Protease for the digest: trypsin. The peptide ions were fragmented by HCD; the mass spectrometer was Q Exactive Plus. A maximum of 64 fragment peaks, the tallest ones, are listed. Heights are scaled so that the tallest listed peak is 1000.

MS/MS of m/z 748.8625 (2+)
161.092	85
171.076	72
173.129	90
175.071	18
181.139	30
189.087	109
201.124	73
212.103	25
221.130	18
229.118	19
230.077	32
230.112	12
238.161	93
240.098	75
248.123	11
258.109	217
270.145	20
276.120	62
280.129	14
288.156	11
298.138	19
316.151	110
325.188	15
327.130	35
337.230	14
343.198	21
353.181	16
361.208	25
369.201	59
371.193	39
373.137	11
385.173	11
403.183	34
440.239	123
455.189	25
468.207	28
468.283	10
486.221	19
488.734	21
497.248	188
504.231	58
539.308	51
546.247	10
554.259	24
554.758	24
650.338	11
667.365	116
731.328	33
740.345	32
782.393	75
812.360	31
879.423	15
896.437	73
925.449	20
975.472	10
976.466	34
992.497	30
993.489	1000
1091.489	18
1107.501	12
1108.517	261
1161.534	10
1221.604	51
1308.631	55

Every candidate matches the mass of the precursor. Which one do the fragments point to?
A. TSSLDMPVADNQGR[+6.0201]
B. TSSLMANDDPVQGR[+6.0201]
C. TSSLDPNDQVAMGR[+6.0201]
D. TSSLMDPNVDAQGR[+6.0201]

Option C.

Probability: 99%
Labelled peaks: 161.092 a(2); 171.076 b(2)-18; 173.129 int(SL-28); 175.071 int(SS); 181.139 y(1); 189.087 b(2); 201.124 int(SL); 212.103 int(PN); 229.118 int(LD); 230.077 int(ND); 238.161 y(2); 248.123 a(3); 258.109 b(3)-18; 270.145 int(SSL-18); 276.120 b(3); 288.156 int(SSL); 298.138 int(SLD-18); 316.151 int(SLD); 327.130 int(DPN); 369.201 y(3); 371.193 b(4)-18; 403.183 int(SSLD); 440.239 y(4); 455.189 int(PNDQ); 486.221 b(5)-18; 488.734 y(9)-17^2+; 497.248 y(9)^2+; 504.231 b(5); 539.308 y(5); 546.247 y(10)-17^2+; 554.259 int(PNDQV); 554.758 y(10)^2+; 650.338 y(6)-17; 667.365 y(6); 740.345 p-17^2+; 782.393 y(7); 896.437 y(8); 975.472 y(9)-18; 976.466 y(9)-17; 993.489 y(9); 1091.489 y(10)-17; 1108.517 y(10); 1221.604 y(11); 1308.631 y(12)